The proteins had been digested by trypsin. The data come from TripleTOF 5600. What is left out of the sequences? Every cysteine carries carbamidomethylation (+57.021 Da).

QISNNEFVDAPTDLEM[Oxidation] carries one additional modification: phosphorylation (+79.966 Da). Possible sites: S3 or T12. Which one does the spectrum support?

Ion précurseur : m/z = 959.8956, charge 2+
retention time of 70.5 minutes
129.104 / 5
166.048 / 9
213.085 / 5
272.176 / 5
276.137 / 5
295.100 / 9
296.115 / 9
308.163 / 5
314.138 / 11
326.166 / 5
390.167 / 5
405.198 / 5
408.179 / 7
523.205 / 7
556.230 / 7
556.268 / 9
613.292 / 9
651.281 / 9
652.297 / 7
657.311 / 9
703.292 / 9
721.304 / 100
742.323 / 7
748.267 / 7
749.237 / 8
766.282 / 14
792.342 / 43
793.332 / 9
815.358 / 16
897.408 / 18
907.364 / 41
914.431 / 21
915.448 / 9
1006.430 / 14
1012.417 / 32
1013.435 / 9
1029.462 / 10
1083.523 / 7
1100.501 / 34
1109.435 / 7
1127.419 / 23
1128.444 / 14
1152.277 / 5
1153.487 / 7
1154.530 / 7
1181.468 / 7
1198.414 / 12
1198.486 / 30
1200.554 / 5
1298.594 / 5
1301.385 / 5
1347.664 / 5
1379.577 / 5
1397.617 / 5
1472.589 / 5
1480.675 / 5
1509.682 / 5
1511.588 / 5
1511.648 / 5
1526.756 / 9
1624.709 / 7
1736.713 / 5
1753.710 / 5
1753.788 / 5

Evidence: y6 at 721.304, y7 at 792.342 and y8 at 907.364. Fits S3. Does not fit T12. The location is S3: QIS[Phospho]NNEFVDAPTDLEM[Oxidation].

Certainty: secure
Assigned peaks: y6 = 721.30 | y7 = 792.34 | y8 = 907.36 | b10-H3PO4 = 1100.50 | b8 = 1012.42 | b10 = 1198.49 | b9 = 1127.42 | b8-H3PO4 = 914.43 | b7-H3PO4 = 815.36 | b6 = 766.28 | y9 = 1006.43 | b9-H3PO4 = 1029.46 | y6-H2O = 703.29 | y2 = 295.10 | y6-CH4SO = 657.31 | b6-NH3 = 749.24 | y10 = 1153.49 | b10-NH3 = 1181.47 | y3 = 408.18 | y4 = 523.21 | b6-H2O = 748.27 | b9-H2O = 1109.44 | b14 = 1624.71 | y3-H2O = 390.17 | b12-H3PO4 = 1298.59 | b12-NH3 = 1379.58 | b13 = 1511.59 | b15-NH3 = 1736.71 | b15 = 1753.71